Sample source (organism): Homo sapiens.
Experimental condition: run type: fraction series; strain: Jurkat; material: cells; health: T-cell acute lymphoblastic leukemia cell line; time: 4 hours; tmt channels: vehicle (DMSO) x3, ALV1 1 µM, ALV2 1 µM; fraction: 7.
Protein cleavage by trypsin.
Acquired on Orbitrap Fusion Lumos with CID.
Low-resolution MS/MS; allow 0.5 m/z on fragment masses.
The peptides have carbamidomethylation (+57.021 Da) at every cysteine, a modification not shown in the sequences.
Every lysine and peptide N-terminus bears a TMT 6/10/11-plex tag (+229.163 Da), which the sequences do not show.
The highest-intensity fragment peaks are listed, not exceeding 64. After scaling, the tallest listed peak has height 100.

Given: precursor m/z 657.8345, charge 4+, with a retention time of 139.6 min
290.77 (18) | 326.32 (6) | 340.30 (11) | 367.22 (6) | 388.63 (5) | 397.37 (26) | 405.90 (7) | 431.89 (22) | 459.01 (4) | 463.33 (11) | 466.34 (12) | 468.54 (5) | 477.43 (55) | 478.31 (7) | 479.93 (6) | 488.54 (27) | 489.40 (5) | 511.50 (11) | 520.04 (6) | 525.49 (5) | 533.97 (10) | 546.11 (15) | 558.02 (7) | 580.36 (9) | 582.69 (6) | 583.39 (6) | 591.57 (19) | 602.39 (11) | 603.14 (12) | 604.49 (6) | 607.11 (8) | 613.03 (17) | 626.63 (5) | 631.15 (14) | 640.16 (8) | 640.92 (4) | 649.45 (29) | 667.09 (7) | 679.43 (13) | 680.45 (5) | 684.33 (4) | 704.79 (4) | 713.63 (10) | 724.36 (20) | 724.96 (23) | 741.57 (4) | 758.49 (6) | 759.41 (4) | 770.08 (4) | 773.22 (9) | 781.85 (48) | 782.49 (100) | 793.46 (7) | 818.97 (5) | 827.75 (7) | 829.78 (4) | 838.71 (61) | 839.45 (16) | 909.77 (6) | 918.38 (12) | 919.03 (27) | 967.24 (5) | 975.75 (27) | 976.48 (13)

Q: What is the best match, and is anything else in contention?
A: HVNVNCLDDELDSFHDLK (99%)

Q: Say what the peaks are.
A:
y12²⁺: 838.71
b6²⁺: 477.43
y11²⁺: 781.85
y14²⁺ or y6: 975.75
y6²⁺: 488.54
b5²⁺: 397.37
y10²⁺ or y4-NH3: 724.36
b8²⁺: 591.57
b3²⁺: 290.77
y13³⁺: 613.03
y7²⁺: 546.11
b4: 679.43
y13²⁺: 918.38
b2: 466.34
y8²⁺: 602.39
b4²⁺: 340.30
b7²⁺: 533.97
b10²⁺: 713.63
b3: 580.36
b5: 793.46
y9²⁺: 667.09
b1: 367.22
y3: 604.49
b4+i: 680.45
y4: 741.57
b11²⁺: 770.08

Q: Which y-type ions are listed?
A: y3, y4, y6, y7, y8, y9, y11, y12 and y13.

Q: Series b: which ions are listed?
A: b1, b2, b3, b4, b5, b6, b7, b8, b10 and b11.